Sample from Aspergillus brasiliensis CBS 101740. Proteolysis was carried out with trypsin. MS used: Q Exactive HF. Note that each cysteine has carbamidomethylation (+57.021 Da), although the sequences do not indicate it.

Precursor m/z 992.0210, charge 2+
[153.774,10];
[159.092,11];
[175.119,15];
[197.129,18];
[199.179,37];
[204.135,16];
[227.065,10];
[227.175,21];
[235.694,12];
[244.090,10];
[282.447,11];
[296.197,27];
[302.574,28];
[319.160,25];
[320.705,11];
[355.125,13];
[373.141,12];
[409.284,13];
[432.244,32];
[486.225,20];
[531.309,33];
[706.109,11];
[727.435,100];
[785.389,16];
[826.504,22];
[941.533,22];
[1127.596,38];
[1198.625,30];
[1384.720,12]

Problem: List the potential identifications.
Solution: LIEDQWAWDVPVVIDGK
Probability correct: 0.90

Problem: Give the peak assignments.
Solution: 159.092 is imm(W) | 197.129 is internal VP | 199.179 is a2 | 204.135 is y2 | 227.175 is b2 | 244.090 is internal DQ | 296.197 is internal VPV | 319.160 is y3 | 432.244 is y4 | 531.309 is y5 | 727.435 is y7 | 785.389 is b6 | 826.504 is y8 | 941.533 is y9 | 1127.596 is y10 | 1198.625 is y11 | 1384.720 is y12

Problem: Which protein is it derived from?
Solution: Elongation factor 1-gamma (ASPBRDRAFT_132450, A0A1L9UBW1), residues 382 to 398.

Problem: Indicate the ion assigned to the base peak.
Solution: The peak at m/z 727.435 is assigned to y7, which represents the last 7 residues (PVVIDGK), charge 1+.

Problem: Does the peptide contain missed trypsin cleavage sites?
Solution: None present.

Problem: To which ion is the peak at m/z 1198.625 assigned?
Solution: The identity of the m/z 1198.625 peak is y11: the last 11 residues (AWDVPVVIDGK), charge 1+.